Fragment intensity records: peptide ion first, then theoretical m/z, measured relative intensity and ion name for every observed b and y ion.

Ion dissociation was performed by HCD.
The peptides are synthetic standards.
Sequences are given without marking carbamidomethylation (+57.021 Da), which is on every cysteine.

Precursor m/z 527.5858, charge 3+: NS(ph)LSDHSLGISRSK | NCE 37
```
    147.113  40 y1
    234.145  30 y2
    239.143  10 y4++
    282.049  50 b2
    295.685  20 y5++
    324.195  50 y6++
    380.737  20 y7++
    390.246  30 y3
    424.253  40 y8++
    477.278  440 y4
    492.783  220 y9++
    550.296  60 y10++
    590.362  150 y5
    593.812  390 y11++
    647.383  999 y6
    650.354  60 y12++
    760.468  380 y7
    847.500  390 y8
    984.559  40 y9
    1099.585  10 y10
    1186.617  10 y11
```

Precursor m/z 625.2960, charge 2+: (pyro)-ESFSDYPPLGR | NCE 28
```
    175.119  10 y1
    232.140  80 y2
    270.169  60 y5++
    346.140  150 b3
    351.700  20 y6++
    433.172  60 b4
    442.277  150 y4
    539.330  999 y5
    548.199  130 b5
    702.393  210 y6
    711.262  10 b6
    817.420  80 y7
    904.452  50 y8
```

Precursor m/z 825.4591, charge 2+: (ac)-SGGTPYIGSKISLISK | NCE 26
```
    147.113  60 y1
    187.071  20 b2
    234.145  200 y2
    244.093  180 b3
    345.140  280 b4
    347.229  60 y3
    442.193  30 b5
    460.313  30 y4
    523.334  20 y10++
    547.345  60 y5
    604.866  10 y11++
    605.257  70 b6
    653.392  999 y12++
    660.429  40 y6
    703.916  70 y13++
    718.341  40 b7
    732.427  30 y14++
    752.406  20 b15++
    760.938  90 y15++
    788.524  40 y7
    875.556  50 y8
    932.578  330 y9
    1045.662  130 y10
    1103.573  30 b11
    1190.605  10 b12
    1208.725  50 y11
    1303.689  30 b13
    1305.778  350 y12
    1416.773  20 b14
    1503.805  10 b15
```

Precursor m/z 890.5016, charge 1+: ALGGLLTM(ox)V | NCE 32
```
    185.128  70 b2
    242.150  30 b3
    265.122  639 y2
    299.171  739 b4
    366.169  909 y3
    412.255  999 b5
    479.253  270 y4
    525.340  230 b6
    592.337  30 y5
    626.387  170 b7
    649.359  20 y6
    706.380  50 y7
    773.423  60 b8
```

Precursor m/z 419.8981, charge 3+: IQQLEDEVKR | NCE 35
```
    175.119  689 y1
    201.645  70 y3++
    242.150  240 b2
    266.166  20 y4++
    303.214  350 y2
    323.680  160 y5++
    370.208  80 b3
    388.201  100 y6++
    402.282  390 y3
    444.743  180 y7++
    531.325  599 y4
    646.352  809 y5
    775.394  999 y6
    888.479  519 y7
    1016.537  30 y8
```

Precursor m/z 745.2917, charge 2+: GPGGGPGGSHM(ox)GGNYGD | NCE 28
```
    134.045  40 y1
    155.081  250 b2
    191.066  70 y2
    212.103  190 b3
    269.124  350 b4
    326.146  579 b5
    354.130  350 y3
    423.199  90 b6
    480.220  100 b7
    537.242  140 b8
    568.731  619 b14++
    582.215  110 y6
    582.722  220 y12++
    611.233  150 y13++
    624.274  60 b9
    639.744  140 y14++
    650.262  999 b15++
    668.255  80 y15++
    678.773  569 b16++
    716.781  340 y16++
    729.251  110 y7
    761.333  260 b10
    866.310  110 y8
    908.368  170 b11
    953.342  90 y9
    965.389  60 b12
    1010.363  120 y10
    1022.411  110 b13
    1136.454  150 b14
    1164.438  470 y12
    1221.459  220 y13
    1278.480  110 y14
    1335.502  210 y15
```

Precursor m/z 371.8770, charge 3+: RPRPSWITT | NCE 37
```
    120.066  999 y1
    205.635  90 b3++
    221.113  110 y2
    254.161  200 b2
    297.677  619 b5++
    390.717  749 b6++
    410.262  60 b3
    447.259  100 b7++
    594.347  120 b5
    780.426  230 b6
```

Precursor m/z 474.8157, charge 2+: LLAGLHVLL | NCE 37
```
    132.102  180 y1
    227.175  999 b2
    245.186  140 y2
    298.213  30 b3
    303.192  60 b6++
    344.254  20 y3
    355.234  110 b4
    409.268  40 b8++
    468.318  40 b5
    481.313  420 y4
    594.397  40 y5
    605.377  260 b6
    651.419  90 y6
    704.445  270 b7
    722.456  360 y7
    817.529  20 b8
    835.540  90 y8
```